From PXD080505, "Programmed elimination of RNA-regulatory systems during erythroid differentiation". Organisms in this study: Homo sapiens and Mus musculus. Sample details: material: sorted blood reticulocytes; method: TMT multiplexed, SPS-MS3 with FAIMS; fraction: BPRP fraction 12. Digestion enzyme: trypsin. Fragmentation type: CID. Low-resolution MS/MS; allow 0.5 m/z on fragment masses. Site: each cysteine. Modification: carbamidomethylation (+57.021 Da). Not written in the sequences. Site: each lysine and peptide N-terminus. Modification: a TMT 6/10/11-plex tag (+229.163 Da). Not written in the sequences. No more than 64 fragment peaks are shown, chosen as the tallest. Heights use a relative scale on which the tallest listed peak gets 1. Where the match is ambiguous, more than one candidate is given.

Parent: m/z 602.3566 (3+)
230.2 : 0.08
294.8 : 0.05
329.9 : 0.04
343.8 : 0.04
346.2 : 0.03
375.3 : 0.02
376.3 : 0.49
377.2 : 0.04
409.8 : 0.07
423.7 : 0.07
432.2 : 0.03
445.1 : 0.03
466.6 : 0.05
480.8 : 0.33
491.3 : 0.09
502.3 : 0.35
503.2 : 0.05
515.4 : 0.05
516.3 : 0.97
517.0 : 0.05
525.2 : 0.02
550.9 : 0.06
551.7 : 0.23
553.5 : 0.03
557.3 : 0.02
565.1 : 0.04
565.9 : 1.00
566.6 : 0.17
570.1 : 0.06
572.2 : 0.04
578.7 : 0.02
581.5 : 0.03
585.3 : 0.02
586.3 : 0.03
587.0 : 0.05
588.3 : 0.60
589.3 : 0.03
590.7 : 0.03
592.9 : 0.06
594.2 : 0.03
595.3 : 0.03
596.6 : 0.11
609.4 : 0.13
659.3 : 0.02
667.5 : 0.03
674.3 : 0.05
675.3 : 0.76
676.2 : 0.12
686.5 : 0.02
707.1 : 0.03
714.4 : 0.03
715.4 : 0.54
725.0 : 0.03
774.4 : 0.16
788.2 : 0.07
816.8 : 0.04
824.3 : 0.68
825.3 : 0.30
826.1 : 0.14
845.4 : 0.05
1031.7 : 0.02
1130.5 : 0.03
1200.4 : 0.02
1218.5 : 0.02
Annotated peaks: 376.3 -> y1; 377.2 -> y1 M+1; 491.3 -> y2; 516.3 -> b5++; 551.7 -> y8-NH3++ or y8-H2O++; 565.9 -> b6++; 588.3 -> y3; 589.3 -> y3 M+1; 596.6 -> p-H2O+++; 609.4 -> b7++; 675.3 -> y4; 676.2 -> y4 M+1; 686.5 -> b2; 715.4 -> b9++; 774.4 -> y5; 845.4 -> y6; 1031.7 -> b5; 1218.5 -> y9
Leading candidate: KVCNAVSPDK - very high
Modifications: only the fixed ones | Precursor mass error: -0.3 ppm | Intensity explained: 60% | Backbone bonds with an ion: 8 of 9 | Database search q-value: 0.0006 | Protein: Bifunctional methylenetetrahydrofolate dehydrogenase/cyclohydrolase, mitochondrial (Mthfd2, P18155) | Residues: 143-152 | Observed mass: 1804.048 Da | Residues the ladder does not order: C3-N4